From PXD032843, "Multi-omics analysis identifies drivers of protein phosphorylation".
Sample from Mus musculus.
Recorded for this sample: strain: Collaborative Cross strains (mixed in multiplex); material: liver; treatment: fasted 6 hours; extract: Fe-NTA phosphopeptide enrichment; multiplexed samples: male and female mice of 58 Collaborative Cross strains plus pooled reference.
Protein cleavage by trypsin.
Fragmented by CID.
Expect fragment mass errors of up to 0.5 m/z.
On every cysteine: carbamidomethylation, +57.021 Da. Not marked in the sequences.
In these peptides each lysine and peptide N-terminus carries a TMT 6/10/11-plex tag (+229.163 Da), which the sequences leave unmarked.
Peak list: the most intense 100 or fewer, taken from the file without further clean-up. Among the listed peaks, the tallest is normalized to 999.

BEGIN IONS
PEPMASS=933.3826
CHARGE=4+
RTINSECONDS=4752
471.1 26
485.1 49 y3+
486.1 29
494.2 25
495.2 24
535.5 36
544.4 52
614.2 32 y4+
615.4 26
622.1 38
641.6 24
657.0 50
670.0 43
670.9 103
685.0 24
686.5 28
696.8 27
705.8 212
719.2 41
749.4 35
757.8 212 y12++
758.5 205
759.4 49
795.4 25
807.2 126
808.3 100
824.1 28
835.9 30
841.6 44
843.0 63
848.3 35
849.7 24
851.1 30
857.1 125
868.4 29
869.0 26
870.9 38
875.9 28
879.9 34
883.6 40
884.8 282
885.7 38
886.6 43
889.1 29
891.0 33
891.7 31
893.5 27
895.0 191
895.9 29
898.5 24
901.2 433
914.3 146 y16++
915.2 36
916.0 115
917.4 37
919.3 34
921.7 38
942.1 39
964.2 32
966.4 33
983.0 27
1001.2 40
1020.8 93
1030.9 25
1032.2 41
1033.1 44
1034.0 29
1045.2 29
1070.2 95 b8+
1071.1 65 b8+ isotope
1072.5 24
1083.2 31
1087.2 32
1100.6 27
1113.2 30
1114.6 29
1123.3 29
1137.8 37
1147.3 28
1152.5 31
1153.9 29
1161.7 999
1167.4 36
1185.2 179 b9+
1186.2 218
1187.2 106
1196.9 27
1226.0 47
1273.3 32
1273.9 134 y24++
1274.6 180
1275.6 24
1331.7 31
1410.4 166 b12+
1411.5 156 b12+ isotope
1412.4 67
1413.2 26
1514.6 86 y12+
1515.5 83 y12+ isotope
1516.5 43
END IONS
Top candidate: ADGDS(+79.97)DAEDPGAPPEAVGAGQPEDEEDDAEYFR
Confidence in the match: 90%
Next best: -
PTMs: phosphorylation on S5
Matched intensity: 19%
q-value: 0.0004
From protein: Suppressor of SWI4 1 homolog (Ppan, Q91YU8)
Precursor neutral mass: 3729.501 Da
Residues the ladder does not order: A1-E8, P10-A12, P13-V17, G18-Q21, P22-A29, Y31-R33